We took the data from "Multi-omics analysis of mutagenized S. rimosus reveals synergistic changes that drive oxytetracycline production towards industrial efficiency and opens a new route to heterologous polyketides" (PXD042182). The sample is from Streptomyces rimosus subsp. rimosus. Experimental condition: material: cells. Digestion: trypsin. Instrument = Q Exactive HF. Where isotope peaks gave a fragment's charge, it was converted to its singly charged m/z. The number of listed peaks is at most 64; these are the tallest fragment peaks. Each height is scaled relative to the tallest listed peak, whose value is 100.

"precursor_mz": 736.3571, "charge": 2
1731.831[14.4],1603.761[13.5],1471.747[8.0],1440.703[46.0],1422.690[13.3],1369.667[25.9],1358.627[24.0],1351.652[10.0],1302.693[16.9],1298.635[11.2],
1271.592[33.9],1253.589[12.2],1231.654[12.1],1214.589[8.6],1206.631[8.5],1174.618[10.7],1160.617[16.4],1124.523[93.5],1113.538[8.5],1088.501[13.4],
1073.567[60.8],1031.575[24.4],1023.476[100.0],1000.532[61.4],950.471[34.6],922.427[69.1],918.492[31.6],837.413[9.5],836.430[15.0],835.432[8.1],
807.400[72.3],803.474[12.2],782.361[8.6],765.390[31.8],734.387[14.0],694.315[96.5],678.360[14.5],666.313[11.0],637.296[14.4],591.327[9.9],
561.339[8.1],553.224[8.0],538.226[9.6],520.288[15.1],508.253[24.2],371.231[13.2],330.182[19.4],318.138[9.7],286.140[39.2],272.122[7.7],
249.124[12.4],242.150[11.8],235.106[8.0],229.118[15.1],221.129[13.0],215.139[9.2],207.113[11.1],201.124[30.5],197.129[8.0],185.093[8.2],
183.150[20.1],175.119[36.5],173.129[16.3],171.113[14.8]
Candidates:
  LSFTTDLGEFADR (0.99)
Modifications: none
Molecular formula: C65H98N16O23
Precursor error: +0.4 ppm
Matched intensity: 51%
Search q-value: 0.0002
From protein: 3-hydroxybutyryl-CoA dehydrogenase (fadB4, A0ABY3ZAL3)
Stretches of unproven order: F10-D12
Annotation: internal LG 171.113, a2 173.129, y1 175.119, b2 201.124, internal SF-CO 207.113, internal FT-CO 221.129, internal DL 229.118, internal SF 235.106, internal FT 249.124, internal DLG 286.140, b3-H2O 330.182, y4 508.253, y5 637.296, y6 694.315, y7 807.400, y8 922.427, y9 1023.476, y10 1124.523, y11-H2O 1253.589, y11 1271.592, y12 1358.627